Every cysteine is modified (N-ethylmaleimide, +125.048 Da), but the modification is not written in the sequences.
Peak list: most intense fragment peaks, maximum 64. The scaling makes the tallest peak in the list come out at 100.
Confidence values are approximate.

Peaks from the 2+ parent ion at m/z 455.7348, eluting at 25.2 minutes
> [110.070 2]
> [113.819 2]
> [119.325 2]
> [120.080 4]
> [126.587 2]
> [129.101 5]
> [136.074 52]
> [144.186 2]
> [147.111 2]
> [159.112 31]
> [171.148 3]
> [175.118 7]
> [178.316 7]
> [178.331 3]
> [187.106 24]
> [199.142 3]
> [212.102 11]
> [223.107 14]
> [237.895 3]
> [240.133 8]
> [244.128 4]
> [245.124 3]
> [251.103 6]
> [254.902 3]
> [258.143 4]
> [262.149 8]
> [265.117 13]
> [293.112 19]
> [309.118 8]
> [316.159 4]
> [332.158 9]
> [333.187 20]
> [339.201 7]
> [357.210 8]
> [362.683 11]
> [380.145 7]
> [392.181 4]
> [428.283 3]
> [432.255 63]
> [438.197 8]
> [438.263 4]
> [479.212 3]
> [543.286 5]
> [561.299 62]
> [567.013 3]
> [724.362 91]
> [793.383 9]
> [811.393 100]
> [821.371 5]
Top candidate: VSYEVASR (confidence 99%)
PTMs: none | Formula: C39H63N11O14 | Precursor mass error: -0.6 ppm | Explained intensity: 85% | Bonds covered: 7 of 7 | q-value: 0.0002 | Stretches of unproven order: none
Annotated peaks:
136.074 → Y immonium
159.112 → a2
175.118 → y1
187.106 → b2
223.107 → internal SY-CO
240.133 → internal VAS-H2O
245.124 → y2-NH3
251.103 → internal SY
258.143 → internal VAS
262.149 → y2
265.117 → internal YE-CO
293.112 → internal YE
316.159 → y3-NH3
332.158 → b3-H2O
333.187 → y3
362.683 → y6++
380.145 → internal SYE
392.181 → internal YEV
432.255 → y4
479.212 → b4
543.286 → y5-H2O
561.299 → y5
724.362 → y6
793.383 → y7-H2O
811.393 → y7

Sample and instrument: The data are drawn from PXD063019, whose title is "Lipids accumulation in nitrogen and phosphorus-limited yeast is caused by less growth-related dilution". Species in the dataset: Yarrowia lipolytica and Rhodotorula toruloides. Sample details: strain: IFO0880; material: cells; method: label-free data-dependent acquisition, Orbitrap Fusion Lumos. Cleaved with trypsin. Fragmentation | HCD.